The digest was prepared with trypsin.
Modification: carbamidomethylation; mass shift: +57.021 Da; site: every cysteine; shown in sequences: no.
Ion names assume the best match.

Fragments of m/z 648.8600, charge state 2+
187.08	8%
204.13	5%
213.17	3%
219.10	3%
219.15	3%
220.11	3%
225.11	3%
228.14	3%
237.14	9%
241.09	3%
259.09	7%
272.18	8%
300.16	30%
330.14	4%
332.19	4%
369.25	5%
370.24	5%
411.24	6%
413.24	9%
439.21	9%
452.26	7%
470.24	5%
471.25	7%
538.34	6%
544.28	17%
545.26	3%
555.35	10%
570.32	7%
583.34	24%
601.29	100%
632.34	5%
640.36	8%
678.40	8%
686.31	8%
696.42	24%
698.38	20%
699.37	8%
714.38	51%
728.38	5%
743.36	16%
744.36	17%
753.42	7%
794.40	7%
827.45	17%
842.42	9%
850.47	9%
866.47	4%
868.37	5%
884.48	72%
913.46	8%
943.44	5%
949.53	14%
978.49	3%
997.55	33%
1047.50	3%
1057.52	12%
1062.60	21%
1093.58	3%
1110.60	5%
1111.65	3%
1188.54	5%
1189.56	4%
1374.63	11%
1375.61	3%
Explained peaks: y2 204.13 | y4 332.19 | y6 544.28 | y7 601.29 | y8 714.38 | y9 827.45 | y10 884.48 | y11 997.55 | b3 300.16 | b4 413.24 | b6 583.34 | b7 696.42 | b12 1093.58 | y10-H2O 866.47 | b5-H2O 452.26 | parent-NH3²⁺ 640.36
Putative peptide: GEILGLLGPDGAGK
Assignment confidence: secure, 99%
Molecular formula: C57H97N15O19
Monoisotopic mass: 1295.7085 Da
Mass error: -2.4 ppm
Bonds covered: 8 of 13
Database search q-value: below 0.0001
Observed mass: 1295.705 Da
Residues whose order the peaks leave open: G1-I3, P9-D10, G11-A12, G13-K14